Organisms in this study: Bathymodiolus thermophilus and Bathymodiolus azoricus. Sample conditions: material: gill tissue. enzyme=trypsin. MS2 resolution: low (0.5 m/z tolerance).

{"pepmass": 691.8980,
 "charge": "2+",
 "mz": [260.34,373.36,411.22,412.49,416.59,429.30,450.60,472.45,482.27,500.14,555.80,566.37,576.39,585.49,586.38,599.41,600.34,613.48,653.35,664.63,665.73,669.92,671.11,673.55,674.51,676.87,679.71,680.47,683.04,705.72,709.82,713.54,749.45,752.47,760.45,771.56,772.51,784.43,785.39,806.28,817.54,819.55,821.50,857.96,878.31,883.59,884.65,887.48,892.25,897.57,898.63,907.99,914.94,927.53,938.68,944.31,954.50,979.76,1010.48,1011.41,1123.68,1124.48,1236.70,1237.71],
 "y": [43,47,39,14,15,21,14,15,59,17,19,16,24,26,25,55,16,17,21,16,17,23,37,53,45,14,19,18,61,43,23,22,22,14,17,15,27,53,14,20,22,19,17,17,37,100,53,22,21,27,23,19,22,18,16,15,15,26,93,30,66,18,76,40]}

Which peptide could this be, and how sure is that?
[-17.0265]-QTDTAGNILIIIK, probability 99%

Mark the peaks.
260.34 is y2 | 373.36 is y3 | 411.22 is b4-H2O | 429.30 is b4 | 482.27 is b5-H2O | 500.14 is b5 | 599.41 is y5 | 600.34 is y5 isotope | 653.35 is b7-H2O | 671.11 is b7 | 683.04 is prec-H2O++ | 784.43 is b8 | 785.39 is b8 isotope | 883.59 is y8 | 884.65 is y8 isotope | 897.57 is b9 | 954.50 is y9 | 1010.48 is b10 | 1011.41 is b10 isotope | 1123.68 is b11 | 1124.48 is b11 isotope | 1236.70 is b12 | 1237.71 is b12 isotope

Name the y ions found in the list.
y2, y3, y5, y8 and y9.

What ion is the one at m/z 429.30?
m/z: 429.30 | Ion: b4 | Description: the first 4 residues (QTDT), charge 1+